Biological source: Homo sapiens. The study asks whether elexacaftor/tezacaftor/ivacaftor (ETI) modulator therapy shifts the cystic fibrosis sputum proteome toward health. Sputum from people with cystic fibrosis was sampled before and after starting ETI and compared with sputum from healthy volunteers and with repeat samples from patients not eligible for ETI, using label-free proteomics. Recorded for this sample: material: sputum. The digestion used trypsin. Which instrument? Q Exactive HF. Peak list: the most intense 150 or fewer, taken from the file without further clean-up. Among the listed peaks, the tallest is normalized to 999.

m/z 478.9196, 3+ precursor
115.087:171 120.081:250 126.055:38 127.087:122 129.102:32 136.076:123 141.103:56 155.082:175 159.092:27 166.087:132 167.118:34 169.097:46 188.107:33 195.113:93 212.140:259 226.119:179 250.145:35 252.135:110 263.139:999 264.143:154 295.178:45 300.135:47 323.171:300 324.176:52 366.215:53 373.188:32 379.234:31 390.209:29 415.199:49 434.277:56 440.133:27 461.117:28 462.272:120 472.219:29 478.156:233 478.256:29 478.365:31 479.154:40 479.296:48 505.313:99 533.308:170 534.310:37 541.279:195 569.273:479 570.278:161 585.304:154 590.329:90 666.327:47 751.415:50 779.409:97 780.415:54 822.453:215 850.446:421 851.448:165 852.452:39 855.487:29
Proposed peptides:
  GPYPPGPLAPPQPF | almost certain
Theoretical neutral mass: 1433.7343 Da; Precursor error: +1.8 ppm; Explained intensity: 79%; Bonds covered: 8 of 13; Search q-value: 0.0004; From protein: Submaxillary gland androgen-regulated protein 3B (SMR3B, P02814); Precursor neutral mass: 1433.737 Da
Marked peaks:
imm(F) 120.08
a_2 127.09
imm(Y) 136.08
internal AP-CO 141.10
b_2 155.08
y_1 166.09
internal PP-CO 167.12
internal AP 169.10
internal PP 195.11
internal PQ 226.12
internal PPG 252.14
y_2 263.14
y_2 isotope 264.14
b_3-H2O 300.14
internal PPQ 323.17
internal PPQ isotope 324.18
y_3-H2O 373.19
internal PLAP 379.23
b_4 415.20
internal PPGPL 462.27
internal PPGPLA 533.31
internal PPGPLA isotope 534.31
a_6 541.28
b_6 569.27
b_6 isotope 570.28
y_5 585.30
b_7 666.33
a_8 751.42
b_8 779.41
b_8 isotope 780.42
a_9 822.45
b_9 850.45
b_9 isotope 851.45
b_9 2nd isotope 852.45